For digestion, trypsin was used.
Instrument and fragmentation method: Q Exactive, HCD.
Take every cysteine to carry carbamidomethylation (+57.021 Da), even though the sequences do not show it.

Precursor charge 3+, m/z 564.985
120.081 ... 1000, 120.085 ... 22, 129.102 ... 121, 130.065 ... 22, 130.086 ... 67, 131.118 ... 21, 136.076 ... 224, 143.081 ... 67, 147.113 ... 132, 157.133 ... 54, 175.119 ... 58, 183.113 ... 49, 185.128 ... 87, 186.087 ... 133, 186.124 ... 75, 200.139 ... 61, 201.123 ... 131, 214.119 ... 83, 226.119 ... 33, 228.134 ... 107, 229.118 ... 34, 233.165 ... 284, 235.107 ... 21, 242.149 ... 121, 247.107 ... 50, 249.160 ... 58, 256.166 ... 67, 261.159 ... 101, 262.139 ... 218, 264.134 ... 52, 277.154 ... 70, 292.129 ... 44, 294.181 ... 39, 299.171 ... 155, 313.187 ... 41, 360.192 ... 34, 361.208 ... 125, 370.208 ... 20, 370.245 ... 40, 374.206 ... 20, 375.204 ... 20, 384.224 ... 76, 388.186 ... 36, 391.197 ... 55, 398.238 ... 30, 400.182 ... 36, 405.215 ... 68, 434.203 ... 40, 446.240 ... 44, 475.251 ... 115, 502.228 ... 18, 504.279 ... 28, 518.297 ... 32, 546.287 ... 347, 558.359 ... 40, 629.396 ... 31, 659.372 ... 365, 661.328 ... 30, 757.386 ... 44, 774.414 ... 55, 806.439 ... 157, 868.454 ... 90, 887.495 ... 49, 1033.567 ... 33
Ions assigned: 147.113 [y1], 262.139 [y2], 361.208 [y3], 475.251 [y4], 546.287 [y5], 659.372 [y6], 806.439 [y7], 1033.567 [y9], 143.081 [b2], 256.166 [b3], 384.224 [b4], 774.414 [b7], 887.495 [b8], 129.102 [y1-H2O], 130.086 [y1-NH3], 757.386 [b7-NH3], 157.133 [int(AI-CO)], 185.128 [int(AI)], 186.087 [int(AN)], 186.124 [int(NV-CO)], 200.139 [int(IN-CO)], 214.119 [int(NV)], 228.134 [int(IN)], 233.165 [int(LF-CO)], 242.149 [int(IQ)], 249.160 [int(YI-CO)], 261.159 [int(LF)], 264.134 [int(QY-CO)], 277.154 [int(YI)], 292.129 [int(QY)], 299.171 [int(LAN)], 313.187 [int(AIQ)], 375.204 [int(NLF)], 391.197 [int(YIN)], 398.238 [int(LANV)], 400.182 [int(ANVD)], 405.215 [int(IQY)], 446.240 [int(FLAN)], 504.279 [int(YINL)], 518.297 [int(IQYI)], 120.081 [imm(F)], 136.076 [imm(Y)]
Match: AAIQYINLFLANVDK
Conf.: secure, 99%
Monoisotopic mass: 1691.9247 Da | Matched intensity: 85% | Bonds covered: 12 of 14 | Stretches of unproven order: Y5-I6